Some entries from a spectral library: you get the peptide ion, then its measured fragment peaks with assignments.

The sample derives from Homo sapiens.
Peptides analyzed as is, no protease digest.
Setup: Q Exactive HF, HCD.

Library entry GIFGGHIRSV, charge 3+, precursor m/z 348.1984
75.0560	9	?
84.0815	3	?
86.0971	44	Imm-L/I
98.9849	2	?
104.0712	2	?
110.0718	9	Imm-H
118.0867	1	y1
120.0812	55	Imm-F
129.1026	15	?
132.1023	2	?
136.0621	3	?
143.1182	100	a2
157.1339	18	?
167.0930	2	int(GH-28)
171.1132	9	b2
174.9926	1	?
176.9895	2	?
177.1026	5	int(FG-28)
178.0611	1	?
185.1286	3	?
195.0880	4	int(GH)
205.0977	7	int(FG)
205.1188	2	y2
212.1182	1	?
224.1149	1	?
227.1139	1	?
234.0990	1	?
240.1135	1	?
242.1868	2	?
252.1094	5	int(GGH)
252.8731	2	?
252.9976	2	?
253.1662	1	?
254.8692	2	?
256.6509	7	?
260.1973	4	?
261.1508	2	?
262.1190	1	int(FGG)
275.8890	1	?
280.8138	2	?
285.1616	3	?
301.1688	1	?
304.6668	1	?
306.1853	25	y5^2+
313.1292	1	?
313.6725	10	?
317.1790	1	?
324.2310	1	?
334.6972	15	y6^2+
344.1943	1	y3-17
345.6881	2	?
354.2017	2	y7-18^2+
361.2198	11	y3
363.2067	39	y7^2+
363.7531	10	?
365.1934	2	int(GGHI)
371.1830	6	?
372.7589	4	?
375.2357	2	?
378.2006	2	?
387.2068	14	?
399.1777	5	int(FGGH)
411.2896	2	?
419.2219	2	?
420.2953	8	?
427.7367	1	y8-18^2+
429.3008	23	?
436.7412	29	y8^2+
455.8138	1	?
464.8195	3	?
474.3044	22	y4
477.3298	1	?
485.3194	2	?
485.8429	10	?
512.2620	1	?
521.2949	1	?
570.4100	2	?
580.3951	1	?
598.4047	5	?
611.3636	5	y5
626.3391	3	?
668.3848	9	y6
711.4883	2	?
725.4062	23	y7
Certainty: 0.99

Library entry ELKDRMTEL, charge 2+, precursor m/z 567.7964
84.0451	33	Imm-E-18
84.0814	14	Imm-K-17
86.0971	100	Imm-L/I
101.0715	27	?
102.0555	48	a1
110.0717	15	?
112.0873	6	Imm-R-17
115.0868	6	?
120.0810	20	?
129.0660	7	?
129.1026	22	?
130.0501	5	?
132.1022	49	y1
136.0758	15	?
140.0706	3	?
155.0816	4	?
159.0766	4	?
167.0819	6	?
170.0447	3	?
173.0927	3	?
173.1288	7	?
185.0922	12	?
185.1654	5	?
187.0717	5	?
194.0925	4	?
195.0765	9	?
197.1286	22	?
201.0872	3	?
201.1238	7	?
203.1030	30	?
211.1439	4	?
212.1033	24	?
213.0872	18	?
215.1383	3	a2
217.0811	4	?
225.1237	4	b2-18
229.1183	5	?
230.1137	5	?
231.0979	69	?
241.0820	3	?
242.1496	7	?
243.1343	72	b2
261.1451	8	y2
266.6313	9	?
269.1611	9	?
283.1293	3	?
300.1705	4	?
301.1531	7	?
301.1739	5	?
309.1759	19	?
323.1727	17	?
324.1187	3	?
331.6872	3	?
338.0203	6	?
344.1823	5	y3-18
353.0236	3	?
353.5274	4	?
362.1920	12	y3
387.2023	6	b6^2+
389.2333	3	?
405.2592	6	?
414.7239	7	?
415.7124	4	?
417.2275	3	?
420.2073	4	?
428.7215	59	b7-18^2+
437.7277	13	b7^2+
468.2568	17	?
470.7329	6	?
472.2435	4	?
479.2443	8	?
484.7306	5	?
493.2418	10	?
513.2787	4	?
517.7891	3	?
532.2553	75	?
539.3307	4	?
541.2704	3	?
550.2774	3	?
581.3408	13	?
645.3395	89	?
662.3659	8	?
681.4031	7	?
703.1447	5	?
705.0383	6	?
709.3993	39	?
732.3993	3	?
745.4031	7	a6
766.4240	6	?
773.3986	76	b6
782.4500	9	?
792.4362	11	?
810.4463	17	?
830.4192	8	?
846.4462	5	a7
856.4357	33	b7-18
874.4454	23	b7
911.4937	4	?
939.4895	12	?
1003.4869	13	b8
Certainty: 0.95

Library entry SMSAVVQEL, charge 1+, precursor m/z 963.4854
70.0659	38	?
72.0815	37	Imm-V
78.3905	4	?
84.0449	5	Imm-E-18
84.0814	27	?
86.0971	44	Imm-L/I
93.1156	4	?
93.6030	5	?
95.7237	4	?
101.0716	12	Imm-Q
110.0718	5	?
112.0876	5	?
120.0810	6	?
129.1025	43	?
132.1023	37	y1
138.0549	5	?
153.8085	5	?
159.0761	6	int(SA)
171.1128	6	int(AV)
191.0854	9	a2
199.1444	11	int(VV)
199.1804	7	?
200.1393	7	int(VQ-28)
211.1080	10	?
213.1240	5	?
217.0818	27	?
219.0802	18	b2
224.9832	5	?
228.1348	58	int(VQ)
240.1340	7	int(SAV-18)
243.1343	18	y2-18
258.1086	21	int(QE)
258.1458	26	int(SAV)
261.1450	10	y2
270.1819	5	int(AVV)
288.1023	23	?
297.1548	5	?
302.1665	22	?
306.1125	14	b3
309.1568	7	?
317.1832	5	?
326.1711	7	?
327.1668	12	?
327.2029	12	int(VVQ)
329.2178	5	?
330.1666	19	?
339.2041	5	?
341.1279	9	?
345.1770	8	?
349.1529	6	a4
357.1773	25	int(VQE)
357.2114	6	int(SAVV)
359.1386	100	b4-18
371.1925	26	y3-18
377.1497	56	b4
389.2057	9	y3
400.2199	10	?
413.1873	10	?
426.2369	8	?
430.2133	9	?
431.1977	13	?
440.1976	9	?
444.2433	6	?
448.2233	24	a5
458.2074	56	b5-18
476.2173	57	b5
488.2731	7	y4
530.2663	11	?
557.2744	6	b6-18
575.2865	7	b6
617.7236	5	?
814.1344	5	?
Certainty: 0.99

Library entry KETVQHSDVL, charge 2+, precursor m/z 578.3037
84.0452	8	Imm-E-18
84.0815	63	Imm-K-17
86.0972	17	Imm-L/I
91.0552	3	?
91.0580	11	?
101.0717	5	Imm-Q
101.1080	5	a1
102.0557	4	Imm-E
110.0719	17	Imm-H
115.0872	3	?
120.0815	6	?
129.0970	3	?
129.1027	100	?
129.1082	3	?
132.1022	8	y1
136.0762	6	?
149.0238	6	?
149.0451	9	?
155.1180	3	?
167.0559	10	?
173.1290	3	?
185.0925	3	?
186.1241	3	?
187.1081	5	?
195.1136	3	?
200.1398	3	?
201.1240	3	?
203.0668	4	?
213.1236	14	?
213.3043	7	?
215.1033	6	?
221.0846	14	?
222.0852	6	?
222.1241	3	?
226.1557	12	?
231.1710	7	y2
239.0954	21	?
240.1346	16	b2-18
241.1189	3	b2-17
258.1459	6	b2
281.0517	5	?
285.0100	13	?
286.0099	10	?
299.0623	17	?
302.1353	5	int(SDV)
304.0220	3	?
329.1843	4	int(TVQ)
340.1252	5	int(HSD)
355.0705	44	?
356.0710	67	?
357.0681	6	?
362.1940	7	b6^2+
373.0822	3	?
400.9853	3	?
405.7126	3	b7^2+
416.0381	7	?
418.9965	4	?
419.9958	9	?
439.1949	3	int(HSDV)
445.2117	4	?
445.7059	5	?
451.1570	3	?
454.2177	16	b8-18^2+
454.7104	21	b8-17^2+
458.2638	3	b4
463.2234	95	b8^2+
468.1852	3	int(QHSD)
475.0063	3	?
489.7567	5	?
490.2494	8	?
498.7600	34	?
503.7561	5	b9-18^2+
504.2454	6	b9-17^2+
512.2648	3	?
512.7584	23	b9^2+
521.7672	4	?
550.2245	3	?
552.2797	3	y5-18
558.3270	3	a5
564.4520	3	?
567.2523	4	?
569.2992	7	precursor-18^2+
569.7955	7	precursor-17^2+
570.2888	14	y5
586.3201	4	b5
617.8475	3	?
619.3626	3	?
650.2933	3	?
668.3040	8	?
723.3802	8	b6
727.3396	9	?
767.3679	4	?
797.3428	6	?
797.4173	3	y7
810.4112	4	b7
896.4125	3	?
898.4664	8	y8
925.4357	9	b8
1024.5034	4	b9
1027.5085	4	y9
Certainty: 0.99